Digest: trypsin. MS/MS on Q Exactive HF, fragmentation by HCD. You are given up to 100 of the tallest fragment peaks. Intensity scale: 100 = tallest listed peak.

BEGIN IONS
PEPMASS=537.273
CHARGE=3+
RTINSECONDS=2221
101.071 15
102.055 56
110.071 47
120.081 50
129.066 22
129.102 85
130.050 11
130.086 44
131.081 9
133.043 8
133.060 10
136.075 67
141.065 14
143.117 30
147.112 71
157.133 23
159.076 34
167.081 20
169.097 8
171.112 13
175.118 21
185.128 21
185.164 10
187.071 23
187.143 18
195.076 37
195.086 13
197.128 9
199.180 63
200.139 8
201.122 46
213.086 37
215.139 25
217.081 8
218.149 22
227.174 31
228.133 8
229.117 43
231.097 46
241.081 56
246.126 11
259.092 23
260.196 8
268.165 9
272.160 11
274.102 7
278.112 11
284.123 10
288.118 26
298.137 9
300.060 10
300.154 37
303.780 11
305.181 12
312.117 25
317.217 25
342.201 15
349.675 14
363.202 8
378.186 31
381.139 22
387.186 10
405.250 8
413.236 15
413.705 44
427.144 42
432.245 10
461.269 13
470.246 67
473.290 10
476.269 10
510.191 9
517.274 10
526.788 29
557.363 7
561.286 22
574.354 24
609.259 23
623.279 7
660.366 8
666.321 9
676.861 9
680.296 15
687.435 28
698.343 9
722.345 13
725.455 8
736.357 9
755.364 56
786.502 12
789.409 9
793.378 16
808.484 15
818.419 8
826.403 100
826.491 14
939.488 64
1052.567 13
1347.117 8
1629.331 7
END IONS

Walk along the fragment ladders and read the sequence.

Precursor m/z 537.273, charge 3+, neutral mass 1608.797 Da.

For the y series, read from the C-terminus and start from water plus a proton (19.018):
y1 147.112: +128.094 = K
y2 218.149: +71.037 = A
y3 317.217: +99.068 = V
y4 432.245: +115.028 = D
y5 561.286: +129.041 = E
y6 698.343: +137.057 = H
y7 755.364: +57.021 = G
y8 826.403: +71.039 = A
y9 939.488: +113.085 = L/I
y10 1052.567: +113.079 = L/I
Whole peptide (MH+) minus the last y ion: 557.24 = a gap that this step does not resolve

Result: [557.24]LLAGHEDVAK, incomplete where a mass is shown. Read L as L or I.

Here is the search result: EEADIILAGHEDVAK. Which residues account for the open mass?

EEADI weighs 557.233, for the gap of 557.24.
Its calculated mass is 1608.800 Da, and the precursor gives 1608.797.

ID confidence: 99%
Peaks accounted for:
internal-AG-CO 101.071
a1 102.055
immonium H 110.071
internal-AG 129.066
y1-H2O 129.102
y1-NH3 130.086
internal-VA-CO 143.117
y1 147.112
internal-LA-CO 157.133
internal-AD-CO 159.076
internal-VA 171.112
internal-LA 185.128
internal-AD 187.071
internal-GH 195.086
internal-II-CO 199.180
y2-H2O 200.139
y2-NH3 201.122
y2 218.149
internal-II 227.174
internal-DI 229.117
a2 231.097
b2-H2O 241.081
b2 259.092
internal-ADI 300.154
b3-H2O 312.117
y3 317.217
internal-DII 342.201
y6^2+ 349.675
y7^2+ 378.186
internal-ADII 413.236
y8^2+ 413.705
b4-H2O 427.144
y4 432.245
y9^2+ 470.246
y10^2+ 526.788
y5 561.286
y6 698.343
y7 755.364
y8 826.403
y9 939.488
y10 1052.567